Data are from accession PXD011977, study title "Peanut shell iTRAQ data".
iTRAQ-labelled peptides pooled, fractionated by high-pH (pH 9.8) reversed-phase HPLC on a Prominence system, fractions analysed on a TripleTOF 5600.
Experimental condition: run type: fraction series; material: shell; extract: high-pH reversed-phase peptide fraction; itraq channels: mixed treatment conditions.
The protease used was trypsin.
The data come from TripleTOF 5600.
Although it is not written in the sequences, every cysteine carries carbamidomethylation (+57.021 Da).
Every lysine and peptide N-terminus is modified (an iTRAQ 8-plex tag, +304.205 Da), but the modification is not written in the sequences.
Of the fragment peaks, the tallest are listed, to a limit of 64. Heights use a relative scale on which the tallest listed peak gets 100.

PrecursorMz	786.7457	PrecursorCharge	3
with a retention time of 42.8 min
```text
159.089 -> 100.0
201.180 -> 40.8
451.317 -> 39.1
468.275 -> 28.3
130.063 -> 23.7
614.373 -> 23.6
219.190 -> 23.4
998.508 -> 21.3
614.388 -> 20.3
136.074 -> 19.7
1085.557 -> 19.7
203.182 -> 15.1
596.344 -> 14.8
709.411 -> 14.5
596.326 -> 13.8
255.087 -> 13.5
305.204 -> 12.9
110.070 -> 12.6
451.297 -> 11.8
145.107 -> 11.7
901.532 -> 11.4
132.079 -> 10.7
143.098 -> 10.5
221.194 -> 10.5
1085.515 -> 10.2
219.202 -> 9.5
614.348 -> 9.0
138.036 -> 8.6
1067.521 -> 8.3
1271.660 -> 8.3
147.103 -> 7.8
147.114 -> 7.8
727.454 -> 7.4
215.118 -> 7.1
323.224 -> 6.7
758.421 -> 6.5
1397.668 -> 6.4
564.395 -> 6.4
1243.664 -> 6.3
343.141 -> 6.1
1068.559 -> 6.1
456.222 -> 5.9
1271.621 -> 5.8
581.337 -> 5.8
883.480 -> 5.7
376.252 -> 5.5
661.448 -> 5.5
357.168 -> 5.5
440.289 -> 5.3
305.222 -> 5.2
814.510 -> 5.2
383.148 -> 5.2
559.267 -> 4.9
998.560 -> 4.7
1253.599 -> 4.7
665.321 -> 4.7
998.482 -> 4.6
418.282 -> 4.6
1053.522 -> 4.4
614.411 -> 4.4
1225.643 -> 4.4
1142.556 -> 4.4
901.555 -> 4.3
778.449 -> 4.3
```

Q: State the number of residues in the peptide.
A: Length: 14 residues.

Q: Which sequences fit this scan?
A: YQISSDSWWSSLYK - 99%

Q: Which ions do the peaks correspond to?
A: 136.07 is Y immonium, 159.09 is W immonium, 440.29 is a1, 451.32 is y1, 468.28 is b1, 596.33 is b2, 614.39 is y2, 709.41 is b3, 727.45 is y3, 778.45 is b4-H2O, 814.51 is y4, 883.48 is b5, 901.53 is y5, 998.51 is b6, 1067.52 is b7-H2O, 1085.56 is b7, 1253.60 is b8-H2O, 1271.62 is b8